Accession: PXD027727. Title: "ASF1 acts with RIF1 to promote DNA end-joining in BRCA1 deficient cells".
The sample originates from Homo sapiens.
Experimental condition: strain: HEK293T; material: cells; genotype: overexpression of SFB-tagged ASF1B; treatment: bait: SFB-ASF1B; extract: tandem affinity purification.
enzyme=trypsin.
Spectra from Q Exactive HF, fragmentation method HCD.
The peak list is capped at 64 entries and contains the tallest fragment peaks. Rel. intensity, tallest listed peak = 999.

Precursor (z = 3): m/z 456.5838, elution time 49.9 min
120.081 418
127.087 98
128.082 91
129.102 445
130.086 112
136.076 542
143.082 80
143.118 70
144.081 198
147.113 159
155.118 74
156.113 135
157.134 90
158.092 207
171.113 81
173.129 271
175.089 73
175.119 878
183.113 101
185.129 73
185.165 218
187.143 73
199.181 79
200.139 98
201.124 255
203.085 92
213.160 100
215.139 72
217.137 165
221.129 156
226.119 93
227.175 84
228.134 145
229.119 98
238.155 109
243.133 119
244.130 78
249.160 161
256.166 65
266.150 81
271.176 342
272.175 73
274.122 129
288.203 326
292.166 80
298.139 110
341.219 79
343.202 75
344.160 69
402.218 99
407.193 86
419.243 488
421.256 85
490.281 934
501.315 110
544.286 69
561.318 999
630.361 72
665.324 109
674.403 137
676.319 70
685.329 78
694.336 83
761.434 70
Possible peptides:
#1 YKDSLSLAAMIR (prob. 98%)
Elemental formula: C60H102N16O18S
Mass error: +1.2 ppm
Backbone bonds with an ion: 9 of 11
Source protein: Ubinuclein-2 (UBN2, Q6ZU65)
Precursor neutral mass: 1366.730 Da
Stretches of unproven order: Y1-K2, S4-L5
Peak labels:
mz,ion
136.076,imm(Y)
143.082,int(AA)
157.134,int(LA-CO)
158.092,y1-NH3+
173.129,int(SL-CO)
175.089,int(AM-CO)
175.119,y1+
183.113,int(SL-H2O)
185.129,int(LA)
201.124,int(SL)
203.085,int(AM)
244.130,int(KD)
256.166,int(LAA)
271.176,y2-NH3+
274.122,int(AAM)
288.203,y2+
292.166,b2+
402.218,y3-NH3+
407.193,b3+
419.243,y3+
490.281,y4+
544.286,y5-NH3+
561.318,y5+
674.403,y6+
694.336,b6+
761.434,y7+